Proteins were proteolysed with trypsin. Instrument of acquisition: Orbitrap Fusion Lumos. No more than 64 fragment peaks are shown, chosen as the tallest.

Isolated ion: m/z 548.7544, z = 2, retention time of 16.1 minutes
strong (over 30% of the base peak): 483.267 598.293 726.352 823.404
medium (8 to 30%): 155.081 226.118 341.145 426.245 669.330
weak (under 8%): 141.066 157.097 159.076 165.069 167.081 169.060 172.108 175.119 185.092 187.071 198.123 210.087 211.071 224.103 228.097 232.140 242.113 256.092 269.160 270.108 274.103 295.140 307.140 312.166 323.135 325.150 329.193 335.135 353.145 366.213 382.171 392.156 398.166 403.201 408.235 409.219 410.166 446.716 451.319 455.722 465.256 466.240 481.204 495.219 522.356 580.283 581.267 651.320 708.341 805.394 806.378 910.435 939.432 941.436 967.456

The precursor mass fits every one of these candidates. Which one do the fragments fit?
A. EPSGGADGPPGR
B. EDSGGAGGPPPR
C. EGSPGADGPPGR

Which one? C, EGSPGADGPPGR. Matched b and y fragment ions: 9 for A, 2 for B and 14 for C.

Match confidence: secure, 99%
Matched peaks:
175.119: y1
232.140: y2
329.193: y3
426.245: y4
483.267: y5
598.293: y6
669.330: y7
726.352: y8
823.404: y9
910.435: y10
455.722: y10 2+
967.456: y11
187.071: b2
274.103: b3
312.166: y3-NH3
408.235: y4-H2O
409.219: y4-NH3
466.240: y5-NH3
580.283: y6-H2O
581.267: y6-NH3
651.320: y7-H2O
708.341: y8-H2O
805.394: y9-H2O
806.378: y9-NH3
403.201: y9-H2O 2+
446.716: y10-H2O 2+
169.060: b2-H2O
256.092: b3-H2O
353.145: b4-H2O
410.166: b5-H2O
481.204: b6-H2O
159.076: a2
155.081: PG internal
157.097: SP-CO internal
167.081: SP-H2O internal
185.092: SP internal
224.103: GSP-H2O internal
226.118: PGA internal
242.113: GSP internal
270.108: DGP internal
341.145: PGAD internal
398.166: PGADG internal
495.219: PGADGP internal